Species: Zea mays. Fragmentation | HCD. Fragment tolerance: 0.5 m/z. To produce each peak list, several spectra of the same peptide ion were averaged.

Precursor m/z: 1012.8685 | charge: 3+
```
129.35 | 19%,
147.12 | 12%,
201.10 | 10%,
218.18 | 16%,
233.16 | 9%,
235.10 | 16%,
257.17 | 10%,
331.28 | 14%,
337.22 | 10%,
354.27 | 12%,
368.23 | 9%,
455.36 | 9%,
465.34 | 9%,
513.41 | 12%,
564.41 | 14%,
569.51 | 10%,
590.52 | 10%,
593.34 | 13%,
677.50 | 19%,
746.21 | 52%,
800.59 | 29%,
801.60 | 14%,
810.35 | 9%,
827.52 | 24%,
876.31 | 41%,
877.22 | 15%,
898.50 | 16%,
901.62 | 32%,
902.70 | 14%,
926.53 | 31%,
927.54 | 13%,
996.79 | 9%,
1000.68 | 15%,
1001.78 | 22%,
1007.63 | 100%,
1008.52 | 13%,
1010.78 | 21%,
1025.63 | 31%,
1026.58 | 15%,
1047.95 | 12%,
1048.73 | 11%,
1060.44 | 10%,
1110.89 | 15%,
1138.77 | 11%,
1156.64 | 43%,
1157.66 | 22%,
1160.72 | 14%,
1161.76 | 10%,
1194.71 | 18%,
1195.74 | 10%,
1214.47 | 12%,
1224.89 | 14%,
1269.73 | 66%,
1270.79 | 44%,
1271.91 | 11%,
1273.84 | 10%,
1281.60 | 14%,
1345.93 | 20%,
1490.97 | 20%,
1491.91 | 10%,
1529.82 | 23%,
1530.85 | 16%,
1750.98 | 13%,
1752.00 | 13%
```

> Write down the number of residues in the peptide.
Number of residues: 27.

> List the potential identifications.
QPQQQPHVVMIPYPAQGHVTPMLQLAK
Probability correct: 0.99
Could also be: nothing close

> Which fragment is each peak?
147.12 (y1); 218.18 (y2); 331.28 (y3); 337.22 (b3-NH3); 354.27 (b3); 465.34 (b4-NH3 or y13+++); 569.51 (y10++); 593.34 (b5-NH3); 746.21 (y14++); 800.59 (y7); 801.60 (y7 isotope); 827.52 (y15++ or b7-NH3); 876.31 (y16++); 901.62 (y8); 902.70 (y8 isotope); 926.53 (b8-NH3); 927.54 (b8-NH3 isotope); 1000.68 (y9); 1025.63 (b9-NH3); 1026.58 (b9-NH3 isotope); 1047.95 (y19++); 1156.64 (b10-NH3); 1157.66 (b10-NH3 isotope); 1194.71 (y11); 1195.74 (y11 isotope); 1214.47 (y22++); 1490.97 (y14); 1491.91 (y14 isotope); 1529.82 (b13-NH3); 1530.85 (b13-NH3 isotope); 1750.98 (y16); 1752.00 (y16 isotope)

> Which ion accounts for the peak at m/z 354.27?
m/z 354.27 is due to b3, that is, the first 3 residues (QPQ), charge 1+.

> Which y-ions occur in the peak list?
y1, y2, y3, y7, y8, y9, y10, y11, y14, y16, y19 and y22.